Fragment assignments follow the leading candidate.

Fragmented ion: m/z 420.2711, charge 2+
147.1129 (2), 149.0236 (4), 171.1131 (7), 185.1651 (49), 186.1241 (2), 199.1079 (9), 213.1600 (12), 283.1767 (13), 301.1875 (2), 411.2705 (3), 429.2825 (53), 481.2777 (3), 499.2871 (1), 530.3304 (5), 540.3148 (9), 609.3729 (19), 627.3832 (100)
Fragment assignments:
* 627.3832 = y6
* 429.2825 = y4
* 185.1651 = a2
* 609.3729 = y6-H2O
* 283.1767 = int(PGK)
* 213.1600 = b2
* 199.1079 = int(PT)
* 171.1131 = int(PT-CO)
* 530.3304 = y5
* 411.2705 = precursor-H2O^2
* 481.2777 = int(PTPGK)
* 186.1241 = int(GK)
* 147.1129 = y1
Best candidate: VIPTPGKK
Assignment confidence: 80%
Observed mass: 838.528 Da

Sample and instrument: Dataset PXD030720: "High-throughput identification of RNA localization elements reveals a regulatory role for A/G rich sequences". The sample comes from Mus musculus. Protease for the digest: trypsin. The spectra were recorded on Q Exactive HF. Fragment peaks have been charge-reduced to 1+ wherever their charge could be determined.